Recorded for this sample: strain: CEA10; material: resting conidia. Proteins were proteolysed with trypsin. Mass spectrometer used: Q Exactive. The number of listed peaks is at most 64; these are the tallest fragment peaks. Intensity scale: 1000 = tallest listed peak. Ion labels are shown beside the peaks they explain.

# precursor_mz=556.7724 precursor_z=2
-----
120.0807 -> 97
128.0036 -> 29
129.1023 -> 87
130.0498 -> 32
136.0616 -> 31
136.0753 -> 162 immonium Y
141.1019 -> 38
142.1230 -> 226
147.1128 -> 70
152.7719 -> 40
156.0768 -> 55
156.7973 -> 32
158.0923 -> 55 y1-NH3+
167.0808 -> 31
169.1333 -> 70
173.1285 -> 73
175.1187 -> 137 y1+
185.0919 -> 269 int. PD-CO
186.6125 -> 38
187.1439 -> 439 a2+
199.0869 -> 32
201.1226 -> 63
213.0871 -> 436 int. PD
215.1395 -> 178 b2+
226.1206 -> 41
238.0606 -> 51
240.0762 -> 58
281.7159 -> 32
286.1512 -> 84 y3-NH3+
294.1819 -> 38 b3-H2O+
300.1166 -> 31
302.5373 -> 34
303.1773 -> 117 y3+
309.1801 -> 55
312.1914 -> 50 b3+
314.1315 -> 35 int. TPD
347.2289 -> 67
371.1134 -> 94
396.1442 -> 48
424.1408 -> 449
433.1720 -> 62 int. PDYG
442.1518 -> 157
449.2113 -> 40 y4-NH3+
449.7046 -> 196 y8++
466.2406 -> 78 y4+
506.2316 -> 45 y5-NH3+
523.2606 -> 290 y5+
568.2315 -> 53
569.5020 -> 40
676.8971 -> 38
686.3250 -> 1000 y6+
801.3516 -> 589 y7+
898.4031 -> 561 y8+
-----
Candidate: ITPDYGYGAR (confident)
PTMs: none; Mass error: +0.4 ppm; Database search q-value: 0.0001; Source protein: FK506-binding protein 1A (fpr1A, Q4WLV6); Protein positions: 77-86; Residues the ladder does not order: I1-T2, G8-A9